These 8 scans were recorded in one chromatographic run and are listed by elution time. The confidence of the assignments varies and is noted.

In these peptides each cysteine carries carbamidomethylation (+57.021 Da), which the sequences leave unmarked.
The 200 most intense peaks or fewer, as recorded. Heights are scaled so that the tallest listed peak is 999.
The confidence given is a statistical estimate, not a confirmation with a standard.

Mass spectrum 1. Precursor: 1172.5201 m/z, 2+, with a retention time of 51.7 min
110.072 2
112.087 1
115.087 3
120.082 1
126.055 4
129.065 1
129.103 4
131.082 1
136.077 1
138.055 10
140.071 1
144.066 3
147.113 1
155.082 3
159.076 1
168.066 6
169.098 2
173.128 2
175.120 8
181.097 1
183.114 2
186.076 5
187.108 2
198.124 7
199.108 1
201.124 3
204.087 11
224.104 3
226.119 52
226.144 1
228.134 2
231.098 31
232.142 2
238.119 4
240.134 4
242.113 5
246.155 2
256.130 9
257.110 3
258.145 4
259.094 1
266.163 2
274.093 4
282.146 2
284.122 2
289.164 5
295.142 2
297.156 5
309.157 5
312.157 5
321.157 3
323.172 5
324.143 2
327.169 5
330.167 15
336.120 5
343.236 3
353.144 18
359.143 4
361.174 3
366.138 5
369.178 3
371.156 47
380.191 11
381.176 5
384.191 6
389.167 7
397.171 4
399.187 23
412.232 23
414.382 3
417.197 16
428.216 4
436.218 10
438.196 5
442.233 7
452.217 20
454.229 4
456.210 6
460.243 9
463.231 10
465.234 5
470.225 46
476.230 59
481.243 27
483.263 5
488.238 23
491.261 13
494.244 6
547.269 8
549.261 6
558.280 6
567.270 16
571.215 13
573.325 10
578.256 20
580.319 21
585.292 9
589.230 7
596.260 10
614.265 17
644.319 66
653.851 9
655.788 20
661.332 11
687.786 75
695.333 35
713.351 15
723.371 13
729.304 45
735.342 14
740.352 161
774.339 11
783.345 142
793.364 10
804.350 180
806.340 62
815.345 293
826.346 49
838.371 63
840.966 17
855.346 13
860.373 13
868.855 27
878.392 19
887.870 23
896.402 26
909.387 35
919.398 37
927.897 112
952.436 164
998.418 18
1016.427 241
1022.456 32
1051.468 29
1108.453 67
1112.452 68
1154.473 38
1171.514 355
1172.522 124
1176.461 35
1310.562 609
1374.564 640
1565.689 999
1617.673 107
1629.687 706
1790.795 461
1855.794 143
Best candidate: TEVSAPQPGTPTCPDCPAPM(ox)GR at M+2 - very high
Molecular formula: C95H152N28O35S3
Calculated mass: 2341.0137 Da
Bonds covered: 15 of 21
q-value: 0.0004
From protein: Microneme protein 2 (BN1205_047640, A0A0F7UZH2)
Observed mass: 2343.026 Da (M+2 peak)
What each peak is: 175.120 = y1 +R, 232.142 = y2 +G, 476.230 = y4 +PM(ox), 547.269 = y5 +A, 644.319 = y6 +P, 804.350 = y7 +C, 1016.427 = y9 +PD, 1176.461 = y10 +C, 1374.564 = y12 +PT, 687.786 = y12 2+, 1629.687 = y15 +PGT, 815.345 = y15 2+, 927.897 = y17 2+ +PQ, 231.098 = b2 +TE, 330.167 = b3 +V, 417.197 = b4 +S, 488.238 = b5 +A, 585.292 = b6 +P, 713.351 = b7 +Q, 412.232 = y4-CH4SO, 580.319 = y6-CH4SO, 740.352 = y7-CH4SO, 952.436 = y9-CH4SO, 998.418 = y9-H2O, 1310.562 = y12-CH4SO, 655.788 = y12-CH4SO 2+, 729.304 = y13-H2O 2+, 1565.689 = y15-CH4SO, 783.345 = y15-CH4SO 2+, 806.340 = y15-H2O 2+, 1790.795 = y17-CH4SO, 919.398 = y17-NH3 2+, 312.157 = b3-H2O, 399.187 = b4-H2O, 470.225 = b5-H2O, 695.333 = b7-H2O, 460.243 = a5, 1171.514 = prec 2+, 131.082 = int(SA-CO), 155.082 = int(PG), 159.076 = int(SA), 169.098 = int(AP), 181.097 = int(TP-H2O), 187.108 = int(VS), 198.124 = int(PQ-CO), 199.108 = int(TP), 226.119 = int(PQ), 238.119 = int(SAP-H2O), 240.134 = int(VSA-H2O), 256.130 = int(SAP), 258.145 = int(VSA), 297.156 = int(APQ), 323.172 = int(PQP), 380.191 = int(PQPG), 384.191 = int(SAPQ), 454.229 = int(PGTPT), 481.243 = int(PQPGT), 614.265 = int(PGTPTC), 112.087 = imm. R-NH3

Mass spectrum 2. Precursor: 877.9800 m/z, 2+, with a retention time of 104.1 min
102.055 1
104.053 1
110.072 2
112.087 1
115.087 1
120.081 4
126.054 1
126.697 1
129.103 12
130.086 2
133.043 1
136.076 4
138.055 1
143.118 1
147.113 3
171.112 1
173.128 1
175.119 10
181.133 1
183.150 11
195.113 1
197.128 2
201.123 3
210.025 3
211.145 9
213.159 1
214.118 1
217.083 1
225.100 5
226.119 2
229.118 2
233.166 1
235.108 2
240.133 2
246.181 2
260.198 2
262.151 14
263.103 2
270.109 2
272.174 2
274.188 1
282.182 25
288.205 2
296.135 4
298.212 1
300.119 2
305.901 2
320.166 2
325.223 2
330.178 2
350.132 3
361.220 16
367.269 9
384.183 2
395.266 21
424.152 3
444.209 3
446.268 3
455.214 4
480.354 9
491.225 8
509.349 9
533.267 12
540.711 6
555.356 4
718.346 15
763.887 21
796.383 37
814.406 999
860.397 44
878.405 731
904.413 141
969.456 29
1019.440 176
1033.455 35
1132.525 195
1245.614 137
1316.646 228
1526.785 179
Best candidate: KVPIALLDGEQVNDSR at M+1 - very high
Molecular formula: C75H128N22O26
Calculated mass: 1752.9370 Da
Bonds covered: 11 of 15
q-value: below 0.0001
Observed mass: 1753.945 Da (M+1 peak)
What each peak is: 175.119 = y1 +R, 262.151 = y2 +S, 491.225 = y4 +ND, 718.346 = y6 +QV, 904.413 = y8 +GE, 1019.440 = y9 +D, 1132.525 = y10 +L, 1245.614 = y11 +L, 1316.646 = y12 +A, 1526.785 = y14 +PI, 325.223 = b3 +KVP, 509.349 = b5 +IA, 211.145 = b2-NH3, 197.128 = int(VP), 201.123 = int(LD-CO), 214.118 = int(VN), 229.118 = int(LD), 282.182 = int(PIA), 298.212 = int(IAL), 395.266 = int(PIAL), 102.055 = imm. E, 112.087 = imm. R-NH3

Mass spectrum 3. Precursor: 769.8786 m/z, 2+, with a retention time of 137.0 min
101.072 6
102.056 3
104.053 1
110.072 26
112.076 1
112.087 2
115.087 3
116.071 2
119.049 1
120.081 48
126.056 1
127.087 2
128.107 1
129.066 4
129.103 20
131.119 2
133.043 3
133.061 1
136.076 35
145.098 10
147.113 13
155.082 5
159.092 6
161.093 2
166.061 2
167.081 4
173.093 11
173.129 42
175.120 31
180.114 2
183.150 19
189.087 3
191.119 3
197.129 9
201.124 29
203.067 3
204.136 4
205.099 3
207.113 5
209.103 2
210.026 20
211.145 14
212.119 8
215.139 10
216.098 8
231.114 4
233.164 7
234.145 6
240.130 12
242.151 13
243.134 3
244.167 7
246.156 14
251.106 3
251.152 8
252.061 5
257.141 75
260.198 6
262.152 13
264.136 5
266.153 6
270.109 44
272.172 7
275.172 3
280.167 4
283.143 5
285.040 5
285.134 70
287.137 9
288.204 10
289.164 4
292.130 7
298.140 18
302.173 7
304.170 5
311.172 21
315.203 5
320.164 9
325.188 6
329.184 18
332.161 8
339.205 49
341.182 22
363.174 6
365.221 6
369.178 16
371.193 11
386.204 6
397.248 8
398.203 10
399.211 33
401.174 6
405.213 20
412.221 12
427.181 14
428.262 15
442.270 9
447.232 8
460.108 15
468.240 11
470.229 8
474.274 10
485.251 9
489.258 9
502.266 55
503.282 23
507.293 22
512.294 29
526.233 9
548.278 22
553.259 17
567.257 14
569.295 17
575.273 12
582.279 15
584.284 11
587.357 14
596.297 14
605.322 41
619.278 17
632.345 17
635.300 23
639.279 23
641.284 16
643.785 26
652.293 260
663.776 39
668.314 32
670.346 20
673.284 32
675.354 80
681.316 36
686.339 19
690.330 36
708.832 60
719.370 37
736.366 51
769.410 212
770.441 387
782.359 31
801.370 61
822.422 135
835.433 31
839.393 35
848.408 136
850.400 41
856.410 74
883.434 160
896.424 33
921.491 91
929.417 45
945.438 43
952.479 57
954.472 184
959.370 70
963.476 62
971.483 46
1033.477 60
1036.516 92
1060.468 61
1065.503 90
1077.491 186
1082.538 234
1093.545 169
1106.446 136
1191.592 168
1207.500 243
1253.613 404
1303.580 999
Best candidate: HFPSVNWTTSFSK at M+1 - moderate
Observed mass: 1537.743 Da (M+1 peak)
What each peak is: 147.113 = y1 +K, 234.145 = y2 +S, 468.240 = y4 +SF, 569.295 = y5 +T, 670.346 = y6 +T, 856.410 = y7 +W, 1253.613 = y11, 285.134 = b2 +HF, 129.103 = y1-H2O, 839.393 = y7-NH3, 850.400 = b7-H2O, 257.141 = a2, 110.072 = imm. H, 120.081 = imm. F, 159.092 = imm. W

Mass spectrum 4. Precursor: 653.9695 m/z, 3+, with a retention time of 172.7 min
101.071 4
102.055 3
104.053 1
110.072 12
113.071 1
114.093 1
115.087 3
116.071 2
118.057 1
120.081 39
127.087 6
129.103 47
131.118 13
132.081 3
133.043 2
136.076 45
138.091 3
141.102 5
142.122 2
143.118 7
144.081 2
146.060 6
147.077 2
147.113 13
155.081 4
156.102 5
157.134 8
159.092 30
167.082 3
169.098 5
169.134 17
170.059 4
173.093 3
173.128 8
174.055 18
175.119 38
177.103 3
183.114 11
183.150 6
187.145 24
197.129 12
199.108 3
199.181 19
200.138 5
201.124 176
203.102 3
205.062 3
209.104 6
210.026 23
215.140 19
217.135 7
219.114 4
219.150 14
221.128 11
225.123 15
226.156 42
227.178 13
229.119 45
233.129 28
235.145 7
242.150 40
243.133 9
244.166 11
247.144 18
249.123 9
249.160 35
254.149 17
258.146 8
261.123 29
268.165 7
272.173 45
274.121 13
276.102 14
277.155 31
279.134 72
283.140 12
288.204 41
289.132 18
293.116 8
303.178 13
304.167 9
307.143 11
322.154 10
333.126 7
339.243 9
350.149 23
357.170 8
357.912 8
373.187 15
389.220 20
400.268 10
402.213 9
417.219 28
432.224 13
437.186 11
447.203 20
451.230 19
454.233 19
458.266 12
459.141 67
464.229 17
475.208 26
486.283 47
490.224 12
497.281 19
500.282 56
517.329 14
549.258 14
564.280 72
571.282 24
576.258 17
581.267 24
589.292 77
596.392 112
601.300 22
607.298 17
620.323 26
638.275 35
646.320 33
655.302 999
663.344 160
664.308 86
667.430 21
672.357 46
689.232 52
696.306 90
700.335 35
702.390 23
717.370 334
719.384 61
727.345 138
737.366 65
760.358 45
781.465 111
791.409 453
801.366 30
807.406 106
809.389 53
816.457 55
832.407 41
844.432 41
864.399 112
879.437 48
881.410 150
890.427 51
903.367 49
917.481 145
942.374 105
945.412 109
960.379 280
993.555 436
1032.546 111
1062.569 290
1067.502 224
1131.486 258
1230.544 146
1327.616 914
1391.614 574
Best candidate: DLDPKPYWW(diox)YM(ox)ELR - high
Molecular formula: C92H126N20O26S
Calculated mass: 1958.8873 Da
Precursor mass error: -0.3 ppm
Bonds covered: 9 of 13
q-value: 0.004
From protein: asparagine--tRNA ligase (BN1205_017780, B9Q605)
Observed mass: 1958.887 Da
What each peak is: 175.119 = y1 +R, 288.204 = y2 +L, 564.280 = y4 +M(ox)E, 727.345 = y5 +Y, 945.412 = y6 +W(diox), 1131.486 = y7 +W, 1391.614 = y9 +PY, 696.306 = y9 2+, 760.358 = y10 2+ +K, 229.119 = b2 +DL, 500.282 = y4-CH4SO, 663.344 = y5-CH4SO, 1067.502 = y7-CH4SO, 1327.616 = y9-CH4SO, 664.308 = y9-CH4SO 2+, 201.124 = a2, 389.220 = int(KPY), 447.203 = int(PYW), 890.427 = int(PKPYWW(diox)), 102.055 = imm. E, 104.053 = imm. M, 136.076 = imm. Y, 159.092 = imm. W

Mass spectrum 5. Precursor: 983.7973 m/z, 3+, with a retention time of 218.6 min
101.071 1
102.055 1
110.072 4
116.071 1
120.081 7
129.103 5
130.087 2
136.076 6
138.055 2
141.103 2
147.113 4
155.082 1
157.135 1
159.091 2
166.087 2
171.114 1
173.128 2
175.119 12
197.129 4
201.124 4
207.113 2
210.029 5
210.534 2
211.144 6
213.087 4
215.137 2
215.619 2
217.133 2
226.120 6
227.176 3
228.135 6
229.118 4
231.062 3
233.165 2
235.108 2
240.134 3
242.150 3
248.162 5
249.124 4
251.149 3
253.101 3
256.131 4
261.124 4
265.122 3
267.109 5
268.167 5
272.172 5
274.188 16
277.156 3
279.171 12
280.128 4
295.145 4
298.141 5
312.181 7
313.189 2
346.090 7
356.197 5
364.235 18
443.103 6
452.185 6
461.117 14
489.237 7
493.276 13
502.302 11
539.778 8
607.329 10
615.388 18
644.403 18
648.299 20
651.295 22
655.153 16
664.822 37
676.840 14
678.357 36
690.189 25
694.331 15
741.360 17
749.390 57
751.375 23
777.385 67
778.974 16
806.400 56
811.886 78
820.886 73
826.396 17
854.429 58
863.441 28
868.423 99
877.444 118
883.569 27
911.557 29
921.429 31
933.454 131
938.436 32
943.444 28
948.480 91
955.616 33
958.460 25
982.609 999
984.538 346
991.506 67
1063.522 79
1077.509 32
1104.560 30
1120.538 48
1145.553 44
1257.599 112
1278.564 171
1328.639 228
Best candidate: LLHENAAGAAN(deam)GHAPQSLLNDDDDDLLF at M+2 - moderate
Observed mass: 2948.370 Da (M+2 peak)
What each peak is: 166.087 = y1 +F, 279.171 = y2 +L, 227.176 = b2 +LL, 364.235 = b3 +H, 493.276 = b4 +E, 607.329 = b5 +N, 678.357 = b6 +A, 749.390 = b7 +A, 877.444 = b9 +GA, 948.480 = b10 +A, 1063.522 = b11 +N(deam), 1120.538 = b12 +G, 1257.599 = b13 +H, 1328.639 = b14 +A, 664.822 = b14 2+, 777.385 = b16 2+ +PQ, 820.886 = b17 2+ +S, 1278.564 = b25 2+, 811.886 = b17-H2O 2+, 868.423 = b18-H2O 2+, 173.128 = int(SL-CO), 201.124 = int(SL), 226.120 = int(PQ), 228.135 = int(LN), 229.118 = int(DL), 231.062 = int(DD), 251.149 = int(LH), 267.109 = int(HE), 346.090 = int(DDD), 461.117 = int(DDDD), 101.071 = imm. Q, 102.055 = imm. E, 110.072 = imm. H, 120.081 = imm. F

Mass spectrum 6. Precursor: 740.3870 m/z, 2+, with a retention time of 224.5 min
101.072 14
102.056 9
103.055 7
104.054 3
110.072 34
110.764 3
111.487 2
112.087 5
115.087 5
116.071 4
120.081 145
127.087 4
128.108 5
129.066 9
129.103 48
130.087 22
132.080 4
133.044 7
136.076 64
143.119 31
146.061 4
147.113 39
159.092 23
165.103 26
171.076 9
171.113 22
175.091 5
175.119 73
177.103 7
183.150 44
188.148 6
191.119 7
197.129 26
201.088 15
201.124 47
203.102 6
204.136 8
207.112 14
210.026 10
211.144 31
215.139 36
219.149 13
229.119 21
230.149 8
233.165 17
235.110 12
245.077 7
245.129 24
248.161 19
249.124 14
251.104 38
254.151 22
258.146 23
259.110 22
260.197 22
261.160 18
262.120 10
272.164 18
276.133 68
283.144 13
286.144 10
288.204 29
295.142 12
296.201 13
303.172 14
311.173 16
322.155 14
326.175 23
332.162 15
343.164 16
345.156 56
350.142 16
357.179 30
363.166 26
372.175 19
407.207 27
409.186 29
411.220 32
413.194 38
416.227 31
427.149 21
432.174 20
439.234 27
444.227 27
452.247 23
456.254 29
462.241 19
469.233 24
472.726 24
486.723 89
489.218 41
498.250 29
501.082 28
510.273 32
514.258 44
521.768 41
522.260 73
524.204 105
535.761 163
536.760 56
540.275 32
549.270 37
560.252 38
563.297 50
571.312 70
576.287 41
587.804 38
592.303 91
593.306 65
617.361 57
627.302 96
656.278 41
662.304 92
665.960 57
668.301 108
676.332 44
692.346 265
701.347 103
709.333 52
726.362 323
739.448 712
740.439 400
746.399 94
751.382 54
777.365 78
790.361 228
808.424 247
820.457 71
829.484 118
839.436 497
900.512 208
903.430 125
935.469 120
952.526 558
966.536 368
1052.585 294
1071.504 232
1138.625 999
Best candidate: FQSVLIYFASM(ox)R at M+2 - moderate
Observed mass: 1478.759 Da (M+2 peak)
What each peak is: 175.119 = y1 +R, 322.155 = y2 +M(ox), 409.186 = y3 +S, 627.302 = y5 +FA, 790.361 = y6 +Y, 903.430 = y7 +I, 276.133 = b2 +FQ, 363.166 = b3 +S, 462.241 = b4 +V, 416.227 = y4-CH4SO, 563.297 = y5-CH4SO, 726.362 = y6-CH4SO, 952.526 = y8-CH4SO, 1138.625 = y10-CH4SO, 259.110 = b2-NH3, 345.156 = b3-H2O, 444.227 = b4-H2O, 101.072 = imm. Q, 104.054 = imm. M, 112.087 = imm. R-NH3, 120.081 = imm. F, 136.076 = imm. Y

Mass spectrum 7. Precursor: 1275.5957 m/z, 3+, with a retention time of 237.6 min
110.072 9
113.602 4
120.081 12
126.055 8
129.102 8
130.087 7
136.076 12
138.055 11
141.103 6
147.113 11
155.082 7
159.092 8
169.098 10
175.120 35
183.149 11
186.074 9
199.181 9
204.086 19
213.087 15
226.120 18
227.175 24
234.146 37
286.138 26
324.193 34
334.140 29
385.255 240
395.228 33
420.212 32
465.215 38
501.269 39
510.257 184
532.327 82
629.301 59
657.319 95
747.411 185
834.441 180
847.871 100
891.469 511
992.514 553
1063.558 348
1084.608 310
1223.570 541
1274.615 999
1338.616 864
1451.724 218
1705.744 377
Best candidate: LLFSTYLGEGPEANSCSSGPDSTLDCATGSSQFPIR at M+3 - high; else LLFSTYLGEGPEAN(deam)SCSSGPDSTLDCATGSSQFPIR at M+2 - very low
A deamidated peptide is hard to tell from a heavier isotope of the unmodified one.
Molecular formula: C162H249N43O60S2
Calculated mass: 3820.7196 Da
Bonds covered: 12 of 35
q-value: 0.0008
From protein: Small-subunit processome Utp12 domain-containing protein (TGRH88_035640, A0A7J6K8H8)
Observed mass: 3823.765 Da (M+3 peak)
What each peak is for the leading candidate: 175.120 = y1 +R, 385.255 = y3 +PI, 532.327 = y4 +F, 747.411 = y6 +SQ, 834.441 = y7 +S, 891.469 = y8 +G, 992.514 = y9 +T, 1063.558 = y10 +A, 1223.570 = y11 +C, 1338.616 = y12 +D, 1451.724 = y13 +L, 227.175 = b2 +LL, 199.181 = a2, 155.082 = int(GP), 213.087 = int(PD), 120.081 = imm. F, 136.076 = imm. Y

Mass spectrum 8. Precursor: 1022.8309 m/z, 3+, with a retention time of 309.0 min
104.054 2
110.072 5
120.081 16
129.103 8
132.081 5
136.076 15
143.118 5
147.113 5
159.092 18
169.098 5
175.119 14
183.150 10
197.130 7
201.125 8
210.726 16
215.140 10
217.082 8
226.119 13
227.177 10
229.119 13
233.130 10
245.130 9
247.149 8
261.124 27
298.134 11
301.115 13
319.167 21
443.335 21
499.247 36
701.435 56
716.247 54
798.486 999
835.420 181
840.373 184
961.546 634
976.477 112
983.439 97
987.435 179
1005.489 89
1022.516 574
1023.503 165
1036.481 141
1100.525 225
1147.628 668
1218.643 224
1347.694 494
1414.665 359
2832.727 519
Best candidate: VVGQDPDEFIMDADSVEAWYPTAALVAR at M+1 - high
Molecular formula: C137H205N33O45S
Calculated mass: 3064.4488 Da
Bonds covered: 11 of 27
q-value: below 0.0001
From protein: Sec16 Sec23-binding domain protein (BN1205_013130, B6KQW9)
Observed mass: 3065.471 Da (M+1 peak)
What each peak is: 175.119 = y1 +R, 701.435 = y7, 798.486 = y8 +P, 961.546 = y9 +Y, 1147.628 = y10 +W, 1218.643 = y11 +A, 1347.694 = y12 +E, 499.247 = b5, 840.373 = b8 +PDE, 987.435 = b9 +F, 1100.525 = b10 +I, 201.125 = int(VE-CO), 229.119 = int(VE), 233.130 = int(YP-CO), 245.130 = int(IM), 261.124 = int(YP), 301.115 = int(GQD), 104.054 = imm. M, 120.081 = imm. F, 136.076 = imm. Y, 159.092 = imm. W

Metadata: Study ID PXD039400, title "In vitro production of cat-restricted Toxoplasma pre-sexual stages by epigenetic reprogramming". The study covers Homo sapiens and Toxoplasma gondii RH. The digest was prepared with trypsin. Spectrometer: Q Exactive HF.